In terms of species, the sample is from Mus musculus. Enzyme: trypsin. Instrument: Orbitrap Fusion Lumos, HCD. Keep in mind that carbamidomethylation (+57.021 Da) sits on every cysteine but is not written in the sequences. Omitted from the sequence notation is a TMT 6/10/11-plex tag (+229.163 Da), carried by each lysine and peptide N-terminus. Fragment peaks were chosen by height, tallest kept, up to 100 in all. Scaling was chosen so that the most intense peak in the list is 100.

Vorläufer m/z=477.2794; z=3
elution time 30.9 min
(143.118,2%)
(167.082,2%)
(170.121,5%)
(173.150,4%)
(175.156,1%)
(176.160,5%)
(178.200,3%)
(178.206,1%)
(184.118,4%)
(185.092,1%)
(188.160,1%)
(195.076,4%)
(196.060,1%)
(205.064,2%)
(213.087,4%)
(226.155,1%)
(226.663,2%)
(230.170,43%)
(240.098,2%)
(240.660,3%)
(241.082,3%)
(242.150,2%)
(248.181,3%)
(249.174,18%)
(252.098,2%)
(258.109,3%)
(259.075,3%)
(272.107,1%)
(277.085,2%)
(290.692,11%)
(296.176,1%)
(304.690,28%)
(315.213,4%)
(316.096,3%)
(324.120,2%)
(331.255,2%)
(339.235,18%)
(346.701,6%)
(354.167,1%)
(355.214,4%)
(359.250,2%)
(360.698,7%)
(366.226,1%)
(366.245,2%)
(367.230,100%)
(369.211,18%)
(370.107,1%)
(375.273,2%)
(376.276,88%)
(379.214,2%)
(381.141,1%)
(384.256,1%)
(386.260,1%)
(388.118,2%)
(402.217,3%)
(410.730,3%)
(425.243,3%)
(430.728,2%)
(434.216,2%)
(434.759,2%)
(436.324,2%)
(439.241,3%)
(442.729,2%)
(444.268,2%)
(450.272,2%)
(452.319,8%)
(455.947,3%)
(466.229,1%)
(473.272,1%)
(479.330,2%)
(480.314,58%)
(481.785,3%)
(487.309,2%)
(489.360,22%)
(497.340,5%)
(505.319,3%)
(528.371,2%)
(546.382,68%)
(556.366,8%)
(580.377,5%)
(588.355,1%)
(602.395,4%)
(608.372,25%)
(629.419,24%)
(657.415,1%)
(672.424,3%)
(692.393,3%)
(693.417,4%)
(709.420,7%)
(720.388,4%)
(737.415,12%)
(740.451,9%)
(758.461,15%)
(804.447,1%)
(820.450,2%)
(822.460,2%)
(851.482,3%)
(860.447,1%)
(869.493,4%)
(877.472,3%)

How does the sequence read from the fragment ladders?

Taking the precursor at m/z 477.2794 with its charge of 3+, we get a neutral mass of 1428.816 Da.

y series read C-terminus first; origin at water plus a proton (19.018):
y1 376.276: +357.258 = K(+229.16)
y2 489.360: +113.084 = L/I
y3 546.382: +57.022 = G
y4 693.417: +147.035 = M(+15.99)
y5 822.460: +129.043 = E
What remains between the final y ion and the whole peptide (MH+)? 607.36 = a gap of unknown composition

b series read N-terminus first; origin at a proton (1.007):
b1 367.230: +366.223 = H with the terminal +229.16
b2 480.314: +113.084 = L/I
b3 608.372: +128.058 = Q
b4 737.415: +129.043 = E

For the matched peptide, HLQEM[Oxidation]GLK, the calculated mass is 1428.816 Da. The ladders do not distinguish L from I.

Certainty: high
Fragment assignments: {"b1": 367.230, "y1": 376.276, "y3": 546.382, "b2": 480.314, "whole tag": 230.170, "b3^2+": 304.690, "b3": 608.372, "y4-CH4SO": 629.419, "y2": 489.360, "a1": 339.235, "b4^2+": 369.211, "y5-CH4SO": 758.461, "b4": 737.415, "a2": 452.319, "b4-NH3^2+": 360.698, "a4": 709.420, "a3": 580.377, "y4": 693.417, "b1^2+": 184.118, "b4-NH3": 720.388, "parent-CH4SO^3+": 455.947, "EM[Oxidation]-H2O internal": 259.075, "b6-CH4SO": 877.472, "b2^2+": 240.660, "QE internal": 258.109, "LQ internal": 242.150, "y5": 822.460, "b5^2+": 442.729, "y1-NH3": 359.250, "b5-NH3^2+": 434.216, "M[Oxidation]G internal": 205.064, "y3-H2O": 528.371, "EM[Oxidation] internal": 277.085, "b5-CH4SO": 820.450, "QE-H2O internal": 240.098, "y5-H2O": 804.447, "b3-NH3^2+": 296.176}